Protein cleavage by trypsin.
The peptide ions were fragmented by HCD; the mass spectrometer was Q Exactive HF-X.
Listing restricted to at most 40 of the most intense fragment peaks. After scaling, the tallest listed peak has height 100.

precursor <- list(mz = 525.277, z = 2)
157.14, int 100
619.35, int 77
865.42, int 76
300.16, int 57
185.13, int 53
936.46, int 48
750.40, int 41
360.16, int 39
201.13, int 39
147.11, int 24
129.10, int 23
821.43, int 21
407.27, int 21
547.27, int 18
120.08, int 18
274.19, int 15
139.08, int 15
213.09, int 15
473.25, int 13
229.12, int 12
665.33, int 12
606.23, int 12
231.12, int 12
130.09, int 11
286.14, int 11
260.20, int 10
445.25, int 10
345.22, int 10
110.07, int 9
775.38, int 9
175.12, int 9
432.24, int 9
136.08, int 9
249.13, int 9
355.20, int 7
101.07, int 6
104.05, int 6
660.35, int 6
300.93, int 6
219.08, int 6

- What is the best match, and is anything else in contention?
  LADMPDFIK (firm)

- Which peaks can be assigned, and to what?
  104.05 [Imm-M]; 120.08 [Imm-F]; 129.10 [y1-H2O]; 130.09 [y1-NH3]; 147.11 [y1]; 157.14 [a2]; 185.13 [b2]; 213.09 [internal PD]; 260.20 [y2]; 300.16 [b3]; 360.16 [internal PDF]; 407.27 [y3]; 473.25 [internal PDFI]; 619.35 [y5]; 750.40 [y6]; 865.42 [y7]; 936.46 [y8]